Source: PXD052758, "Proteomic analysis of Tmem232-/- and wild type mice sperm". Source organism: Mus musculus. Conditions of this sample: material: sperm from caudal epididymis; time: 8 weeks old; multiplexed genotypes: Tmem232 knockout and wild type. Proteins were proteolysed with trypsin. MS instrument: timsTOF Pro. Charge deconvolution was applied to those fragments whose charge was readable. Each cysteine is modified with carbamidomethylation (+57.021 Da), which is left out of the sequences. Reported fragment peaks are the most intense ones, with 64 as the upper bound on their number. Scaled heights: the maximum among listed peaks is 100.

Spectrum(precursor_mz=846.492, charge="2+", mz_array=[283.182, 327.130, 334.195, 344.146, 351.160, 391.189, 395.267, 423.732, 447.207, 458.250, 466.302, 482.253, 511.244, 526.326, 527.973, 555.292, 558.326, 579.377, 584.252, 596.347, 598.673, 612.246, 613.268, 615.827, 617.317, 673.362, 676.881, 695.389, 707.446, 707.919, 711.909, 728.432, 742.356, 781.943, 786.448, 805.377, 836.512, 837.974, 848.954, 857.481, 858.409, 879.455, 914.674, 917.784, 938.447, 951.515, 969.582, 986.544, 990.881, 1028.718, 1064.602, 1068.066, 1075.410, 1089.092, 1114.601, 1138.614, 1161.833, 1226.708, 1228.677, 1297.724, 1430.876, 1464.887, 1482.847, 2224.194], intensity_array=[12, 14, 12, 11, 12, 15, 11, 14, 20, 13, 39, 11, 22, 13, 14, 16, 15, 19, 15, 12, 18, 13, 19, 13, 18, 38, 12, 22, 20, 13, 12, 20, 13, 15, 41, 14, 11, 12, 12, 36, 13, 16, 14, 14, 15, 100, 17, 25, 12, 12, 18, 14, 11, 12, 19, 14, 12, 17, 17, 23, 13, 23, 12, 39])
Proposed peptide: PLALALQQALGQELAR
Confidence: 0.90
PTMs: none
Molecular formula: C75H130N22O22
Intensity explained: 22%
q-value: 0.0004
Precursor neutral mass: 1690.969 Da
Stretches of unproven order: P1-L4, G11-R16
Fragment assignments: b4 = 395.27 | b5 = 466.30 | b6 = 579.38 | y6 = 673.36 | b7 = 707.45 | y7 = 786.45 | parent-17(2+) = 837.97 | y8 = 857.48 | y11 = 1226.71 | y12 = 1297.72